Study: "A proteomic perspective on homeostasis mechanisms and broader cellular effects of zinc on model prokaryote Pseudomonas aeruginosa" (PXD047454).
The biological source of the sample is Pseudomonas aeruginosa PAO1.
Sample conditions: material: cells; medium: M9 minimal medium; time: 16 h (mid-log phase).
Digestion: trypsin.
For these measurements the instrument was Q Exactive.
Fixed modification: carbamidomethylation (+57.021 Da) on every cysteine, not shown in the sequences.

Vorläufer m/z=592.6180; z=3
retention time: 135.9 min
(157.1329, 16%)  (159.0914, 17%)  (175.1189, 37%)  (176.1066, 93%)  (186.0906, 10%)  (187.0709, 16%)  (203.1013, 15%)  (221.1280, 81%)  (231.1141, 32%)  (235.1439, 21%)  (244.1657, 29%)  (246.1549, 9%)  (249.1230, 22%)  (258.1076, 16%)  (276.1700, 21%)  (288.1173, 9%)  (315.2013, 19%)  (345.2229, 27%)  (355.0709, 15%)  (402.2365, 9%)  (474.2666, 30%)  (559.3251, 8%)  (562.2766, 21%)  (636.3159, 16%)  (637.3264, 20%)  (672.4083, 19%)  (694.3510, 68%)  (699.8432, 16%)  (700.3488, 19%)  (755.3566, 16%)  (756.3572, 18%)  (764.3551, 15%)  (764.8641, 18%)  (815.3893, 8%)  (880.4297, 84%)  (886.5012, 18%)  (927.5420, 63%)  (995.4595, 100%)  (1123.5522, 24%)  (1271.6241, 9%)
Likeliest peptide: FTEGAFKDWGYEVAR [confident, 99%]
Mods: none; Elemental formula: C83H114N20O24; Monoisotopic mass: 1774.8315 Da; Error: +0.4 ppm; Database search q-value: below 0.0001; Organism: Pseudomonas aeruginosa; Neutral mass: 1774.832 Da; Stretches of unproven order: F1-T2, G4-F6
Identified fragments: 175.12 is y1, 246.15 is y2, 345.22 is y3, 474.27 is y4, 637.33 is y5, 694.35 is y6, 880.43 is y7, 995.46 is y8, 1123.55 is y9, 562.28 is y9 2+, 699.84 is y12 2+, 249.12 is b2, 755.36 is y13-H2O 2+, 231.11 is b2-H2O, 221.13 is a2, 187.07 is int(EG), 258.11 is int(EGA), 276.17 is int(FK), 288.12 is int(TEG), 159.09 is immonium W, 700.35 is y12 2+ isotope